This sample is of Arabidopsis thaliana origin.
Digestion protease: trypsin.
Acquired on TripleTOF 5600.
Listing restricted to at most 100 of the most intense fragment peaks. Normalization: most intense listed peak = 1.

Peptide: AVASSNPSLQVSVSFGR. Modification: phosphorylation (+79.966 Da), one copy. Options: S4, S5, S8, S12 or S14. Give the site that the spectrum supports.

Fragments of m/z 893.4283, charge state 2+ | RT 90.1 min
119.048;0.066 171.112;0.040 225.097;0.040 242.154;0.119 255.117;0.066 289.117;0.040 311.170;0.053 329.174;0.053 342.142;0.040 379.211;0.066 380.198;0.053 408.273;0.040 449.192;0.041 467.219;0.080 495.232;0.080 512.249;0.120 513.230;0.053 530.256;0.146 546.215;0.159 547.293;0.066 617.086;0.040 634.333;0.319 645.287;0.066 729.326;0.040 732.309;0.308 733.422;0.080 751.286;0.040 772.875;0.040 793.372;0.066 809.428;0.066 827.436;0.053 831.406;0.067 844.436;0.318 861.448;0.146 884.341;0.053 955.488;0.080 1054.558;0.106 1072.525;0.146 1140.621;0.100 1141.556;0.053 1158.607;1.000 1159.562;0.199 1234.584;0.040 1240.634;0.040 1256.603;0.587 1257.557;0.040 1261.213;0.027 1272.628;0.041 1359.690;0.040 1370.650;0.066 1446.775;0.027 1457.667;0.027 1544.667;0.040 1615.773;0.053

The modification is on S14: AVASSNPSLQVSVS[+79.9663]FGR. S14, not S12, is consistent with y4 at 546.215, y5 at 645.287 and b13 at 1240.634. Judged by y4 at 546.215, y6 at 732.309 and y9 at 1072.525, the fit is to S14 and not to S8. The assignment to S14 agrees with y6 at 732.309, y10 at 1159.562 and y11 at 1256.603, while the assignment to S5 does not.

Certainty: confident, 98%
Identified fragments: 171.112 is b2 | 242.154 is b3 | 289.117 is internal SSN | 311.170 is b4-H2O | 379.211 is y3 | 512.249 is b6-H2O | 513.230 is b6-NH3 | 530.256 is b6 | 546.215 is y4 | 547.293 is y5-H3PO4 | 634.333 is y6-H3PO4 | 645.287 is y5 | 732.309 is y6 | 809.428 is b9-H2O | 827.436 is b9 | 844.436 is parent-H3PO4++ | 861.448 is y8-H3PO4 | 955.488 is b10 | 1054.558 is b11 | 1072.525 is y9 | 1141.556 is y10-H2O | 1158.607 is y11-H3PO4 | 1159.562 is y10 | 1240.634 is b13 | 1256.603 is y11 | 1359.690 is y13-H3PO4 | 1370.650 is y12 | 1457.667 is y13 | 1615.773 is y15